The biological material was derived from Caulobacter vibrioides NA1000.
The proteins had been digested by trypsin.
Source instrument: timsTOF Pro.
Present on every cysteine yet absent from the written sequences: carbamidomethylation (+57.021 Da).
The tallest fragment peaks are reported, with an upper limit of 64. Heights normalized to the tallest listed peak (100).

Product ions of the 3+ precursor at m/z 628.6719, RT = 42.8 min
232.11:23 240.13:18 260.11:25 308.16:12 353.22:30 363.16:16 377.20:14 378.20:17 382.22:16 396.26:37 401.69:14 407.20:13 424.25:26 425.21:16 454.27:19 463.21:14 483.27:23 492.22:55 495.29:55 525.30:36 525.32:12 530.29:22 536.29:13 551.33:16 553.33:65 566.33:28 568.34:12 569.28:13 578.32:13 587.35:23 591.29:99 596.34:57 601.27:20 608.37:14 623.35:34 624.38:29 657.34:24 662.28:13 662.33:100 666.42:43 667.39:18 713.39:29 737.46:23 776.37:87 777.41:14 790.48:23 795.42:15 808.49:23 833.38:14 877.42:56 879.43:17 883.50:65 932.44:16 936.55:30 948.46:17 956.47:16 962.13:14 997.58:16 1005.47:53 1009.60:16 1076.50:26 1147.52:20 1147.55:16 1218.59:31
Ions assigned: {"y3 +AMR": 377.20, "y4 +D": 492.22, "y5 +V": 591.29, "y6 +A": 662.33, "y7 +N": 776.37, "y8 +T": 877.42, "y9 +A": 948.46, "y10 +G": 1005.47, "y11 +A": 1076.50, "y12 +A": 1147.55, "y13 +A": 1218.59, "b6": 553.33, "b7 +L": 666.42, "b8 +A": 737.46, "b9 +A": 808.49, "b11 +AG": 936.55, "y14-H2O^2": 657.34, "b9-H2O": 790.48, "int. PAA": 240.13, "int. PAAL": 353.22, "int. PAALA": 424.25, "int. PAALAA": 495.29}
Sequences that fit:
1. LVTPAALAAAGATNAVDAMR 0.99
Modified residues: none; Formula: C80H138N24O26S; Precursor mass error: +0.2 ppm; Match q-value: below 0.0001; Measured neutral mass: 1882.994 Da; Order taken from the database: L1-A6, A18-R20